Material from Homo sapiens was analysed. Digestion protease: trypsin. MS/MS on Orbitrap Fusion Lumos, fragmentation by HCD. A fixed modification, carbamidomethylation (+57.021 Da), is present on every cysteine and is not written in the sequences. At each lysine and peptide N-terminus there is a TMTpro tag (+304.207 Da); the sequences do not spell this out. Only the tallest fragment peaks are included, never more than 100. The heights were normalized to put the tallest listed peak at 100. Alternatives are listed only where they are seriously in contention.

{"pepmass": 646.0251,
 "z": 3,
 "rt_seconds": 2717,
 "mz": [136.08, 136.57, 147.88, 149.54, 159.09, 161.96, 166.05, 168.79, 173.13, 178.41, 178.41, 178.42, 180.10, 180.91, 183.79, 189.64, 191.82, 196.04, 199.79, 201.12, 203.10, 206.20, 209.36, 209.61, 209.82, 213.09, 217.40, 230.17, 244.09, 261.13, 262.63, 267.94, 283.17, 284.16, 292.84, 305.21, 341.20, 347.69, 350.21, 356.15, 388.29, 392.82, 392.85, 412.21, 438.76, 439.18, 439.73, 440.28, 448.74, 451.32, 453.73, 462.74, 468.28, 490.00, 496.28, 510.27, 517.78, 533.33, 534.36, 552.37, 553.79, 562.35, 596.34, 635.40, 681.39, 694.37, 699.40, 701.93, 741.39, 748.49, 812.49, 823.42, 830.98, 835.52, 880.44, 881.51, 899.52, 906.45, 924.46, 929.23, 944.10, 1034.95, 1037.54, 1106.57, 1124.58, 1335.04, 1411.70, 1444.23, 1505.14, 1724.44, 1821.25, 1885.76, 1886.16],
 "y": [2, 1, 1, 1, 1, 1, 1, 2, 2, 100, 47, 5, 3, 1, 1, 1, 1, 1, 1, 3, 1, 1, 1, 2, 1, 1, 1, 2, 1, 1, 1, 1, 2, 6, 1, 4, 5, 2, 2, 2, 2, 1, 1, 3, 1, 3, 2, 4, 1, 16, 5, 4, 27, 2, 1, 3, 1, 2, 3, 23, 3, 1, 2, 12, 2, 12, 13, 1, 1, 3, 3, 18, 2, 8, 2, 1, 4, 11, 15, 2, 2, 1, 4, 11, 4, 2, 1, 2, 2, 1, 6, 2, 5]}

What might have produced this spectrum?
YPEETLSLM[Oxidation]TK (99%)

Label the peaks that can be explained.
Imm-Y: 136.08
whole tag: 305.21
y3-H2O++: 341.20
y3++: 350.21
internal PEE: 356.15
a1: 440.28
y1: 451.32
b1: 468.28
y2-H2O: 534.36
y2: 552.37
y3-CH4SO: 635.40
y3-H2O: 681.39
b3: 694.37
y3: 699.40
y4-CH4SO: 748.49
y4: 812.49
b4: 823.42
y5-CH4SO: 835.52
y5-H2O: 881.51
y5: 899.52
b5-H2O: 906.45
b5: 924.46
b6: 1037.54
b7-H2O: 1106.57
b7: 1124.58

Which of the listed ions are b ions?
b1, b3, b4, b5, b6 and b7.